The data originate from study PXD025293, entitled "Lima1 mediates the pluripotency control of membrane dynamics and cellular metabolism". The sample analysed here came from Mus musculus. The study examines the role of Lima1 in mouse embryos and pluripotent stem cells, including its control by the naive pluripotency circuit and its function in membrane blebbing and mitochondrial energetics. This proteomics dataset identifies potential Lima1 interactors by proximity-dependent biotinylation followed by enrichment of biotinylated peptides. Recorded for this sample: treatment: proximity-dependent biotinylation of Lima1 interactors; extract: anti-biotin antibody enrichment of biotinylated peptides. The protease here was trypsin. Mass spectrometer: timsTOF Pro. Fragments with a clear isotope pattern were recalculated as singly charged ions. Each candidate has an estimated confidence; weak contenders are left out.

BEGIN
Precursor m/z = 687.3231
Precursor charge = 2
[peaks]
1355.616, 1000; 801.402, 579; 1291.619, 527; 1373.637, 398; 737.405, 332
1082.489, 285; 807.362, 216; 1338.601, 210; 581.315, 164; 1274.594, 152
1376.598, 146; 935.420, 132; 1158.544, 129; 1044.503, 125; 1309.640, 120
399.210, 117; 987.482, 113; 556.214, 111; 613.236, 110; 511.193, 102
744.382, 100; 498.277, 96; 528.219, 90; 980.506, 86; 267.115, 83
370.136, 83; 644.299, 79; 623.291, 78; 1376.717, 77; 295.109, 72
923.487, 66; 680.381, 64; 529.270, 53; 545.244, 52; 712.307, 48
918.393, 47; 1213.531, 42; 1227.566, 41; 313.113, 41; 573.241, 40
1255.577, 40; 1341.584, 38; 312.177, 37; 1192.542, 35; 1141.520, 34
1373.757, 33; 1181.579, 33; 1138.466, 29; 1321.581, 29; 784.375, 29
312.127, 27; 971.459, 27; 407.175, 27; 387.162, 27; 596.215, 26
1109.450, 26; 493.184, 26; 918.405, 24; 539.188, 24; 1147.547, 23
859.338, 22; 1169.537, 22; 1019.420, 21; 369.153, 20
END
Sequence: QSNGWGVM(ox)VSHR (confidence 99%)
Elemental formula: C57H88N20O18S
Calculated monoisotopic mass: 1372.6306 Da
Error: +0.7 ppm
Matched intensity: 45%
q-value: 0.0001
Measured neutral mass: 1372.632 Da
Termini: one end was not made by the enzyme
Peak labels: 312.127 = b3-H2O; 312.177 = y2; 313.113 = b3-NH3; 369.153 = b4-H2O; 370.136 = b4-NH3; 387.162 = b4; 399.210 = y3; 498.277 = y4; 545.244 = a5; 556.214 = b5-NH3; 573.241 = b5; 581.315 = y5-CH4SO; 613.236 = b6-NH3; 623.291 = y11^2+; 680.381 = y6-CH4SO; 712.307 = b7-NH3; 737.405 = y7-CH4SO; 744.382 = y6; 784.375 = y7-NH3; 801.402 = y7; 859.338 = b8-NH3; 923.487 = y8-CH4SO; 980.506 = y9-CH4SO; 987.482 = y8; 1044.503 = y9; 1141.520 = y10-NH3; 1158.544 = y10; 1181.579 = y11-CH4SO; 1227.566 = y11-H2O; 1373.637 = parent